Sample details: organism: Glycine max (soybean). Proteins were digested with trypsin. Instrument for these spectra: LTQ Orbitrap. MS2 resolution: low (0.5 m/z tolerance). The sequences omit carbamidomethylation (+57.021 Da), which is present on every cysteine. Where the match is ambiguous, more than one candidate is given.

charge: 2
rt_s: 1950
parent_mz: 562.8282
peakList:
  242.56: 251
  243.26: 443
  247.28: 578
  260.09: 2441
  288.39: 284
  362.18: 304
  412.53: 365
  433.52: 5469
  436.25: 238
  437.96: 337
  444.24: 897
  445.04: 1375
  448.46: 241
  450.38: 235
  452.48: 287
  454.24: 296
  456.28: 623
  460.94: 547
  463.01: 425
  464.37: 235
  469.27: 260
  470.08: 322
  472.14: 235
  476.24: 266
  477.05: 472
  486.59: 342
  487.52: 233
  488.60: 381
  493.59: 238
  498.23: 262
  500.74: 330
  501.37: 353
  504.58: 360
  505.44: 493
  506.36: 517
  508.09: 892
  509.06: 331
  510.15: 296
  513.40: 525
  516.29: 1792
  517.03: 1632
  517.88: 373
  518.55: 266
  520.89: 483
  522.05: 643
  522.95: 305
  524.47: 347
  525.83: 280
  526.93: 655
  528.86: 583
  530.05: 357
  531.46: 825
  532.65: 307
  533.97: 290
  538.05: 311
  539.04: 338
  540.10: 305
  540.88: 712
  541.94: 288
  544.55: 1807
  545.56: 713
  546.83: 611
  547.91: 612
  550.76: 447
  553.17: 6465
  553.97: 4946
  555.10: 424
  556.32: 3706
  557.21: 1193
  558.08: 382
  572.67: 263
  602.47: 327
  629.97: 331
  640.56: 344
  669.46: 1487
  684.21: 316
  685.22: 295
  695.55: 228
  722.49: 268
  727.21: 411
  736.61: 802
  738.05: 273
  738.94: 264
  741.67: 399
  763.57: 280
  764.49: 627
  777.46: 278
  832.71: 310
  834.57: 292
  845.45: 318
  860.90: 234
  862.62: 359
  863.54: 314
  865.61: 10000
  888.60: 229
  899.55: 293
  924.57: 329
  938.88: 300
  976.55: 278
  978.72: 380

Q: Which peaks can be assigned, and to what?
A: y4+ = 456.28, y6+ +AL = 640.56, y8+ +PQ = 865.61, y8++ = 433.52, b2+ +VC = 260.09, b5+ +PQA = 556.32, b6+ +L = 669.46, b9+ +PVI = 978.72, b5+ isotope = 557.21

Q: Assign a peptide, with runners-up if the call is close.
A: VCPQALPVIK
Match probability: 0.95
Other contenders: none close

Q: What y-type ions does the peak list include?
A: y4, y6 and y8.